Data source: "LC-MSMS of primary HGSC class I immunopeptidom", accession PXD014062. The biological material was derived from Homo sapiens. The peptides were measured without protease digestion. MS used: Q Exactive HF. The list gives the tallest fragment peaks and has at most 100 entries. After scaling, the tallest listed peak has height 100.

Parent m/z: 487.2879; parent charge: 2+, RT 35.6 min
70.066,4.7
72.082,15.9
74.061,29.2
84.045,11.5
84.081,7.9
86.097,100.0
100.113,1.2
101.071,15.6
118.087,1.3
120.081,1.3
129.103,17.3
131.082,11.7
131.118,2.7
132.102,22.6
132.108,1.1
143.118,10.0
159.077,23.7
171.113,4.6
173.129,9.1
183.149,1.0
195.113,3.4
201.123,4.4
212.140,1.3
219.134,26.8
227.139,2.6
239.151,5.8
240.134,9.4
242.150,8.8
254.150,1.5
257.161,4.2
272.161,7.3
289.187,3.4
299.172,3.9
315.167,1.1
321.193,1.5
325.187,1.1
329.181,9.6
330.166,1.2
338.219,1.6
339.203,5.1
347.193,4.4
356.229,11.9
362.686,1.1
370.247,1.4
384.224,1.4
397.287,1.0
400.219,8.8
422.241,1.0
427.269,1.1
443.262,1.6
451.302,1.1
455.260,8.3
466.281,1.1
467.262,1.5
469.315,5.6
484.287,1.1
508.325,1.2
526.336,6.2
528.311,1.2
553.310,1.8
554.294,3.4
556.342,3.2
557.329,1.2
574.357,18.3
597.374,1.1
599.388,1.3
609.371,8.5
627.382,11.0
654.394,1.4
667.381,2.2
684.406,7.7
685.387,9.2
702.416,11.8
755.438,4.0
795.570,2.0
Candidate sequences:
1) TGLQKVQSL: 0.99
Mods: none | Molecular formula: C42H76N12O14 | Theoretical neutral mass: 972.5604 Da | Matched intensity: 80% | Backbone bonds with an ion: 7 of 8 | From protein: Caveolae-associated protein 3 (CAVIN3, Q969G5) | Residues: 181-189
Assignments: 72.082 = imm V | 74.061 = a1 | 84.045 = imm Q-NH3 | 84.081 = imm K-NH3 | 86.097 = imm L/I | 101.071 = imm Q | 131.082 = a2 | 132.102 = y1 | 143.118 = int. GL-CO | 159.077 = b2 | 171.113 = int. GL | 201.123 = y2-H2O | 219.134 = y2 | 242.150 = int. LQ | 254.150 = b3-H2O | 257.161 = int. QK | 272.161 = b3 | 299.172 = int. GLQ | 315.167 = int. VQS | 329.181 = y3-H2O | 330.166 = y3-NH3 | 347.193 = y3 | 356.229 = int. QKV | 370.247 = int. LQK | 400.219 = b4 | 427.269 = int. GLQK | 443.262 = int. KVQS | 469.315 = int. LQKV | 484.287 = int. QKVQ | 528.311 = b5 | 556.342 = y5-H2O | 557.329 = y5-NH3 | 574.357 = y5 | 599.388 = a6 | 609.371 = b6-H2O | 627.382 = b6 | 684.406 = y6-H2O | 685.387 = y6-NH3 | 702.416 = y6 | 755.438 = b7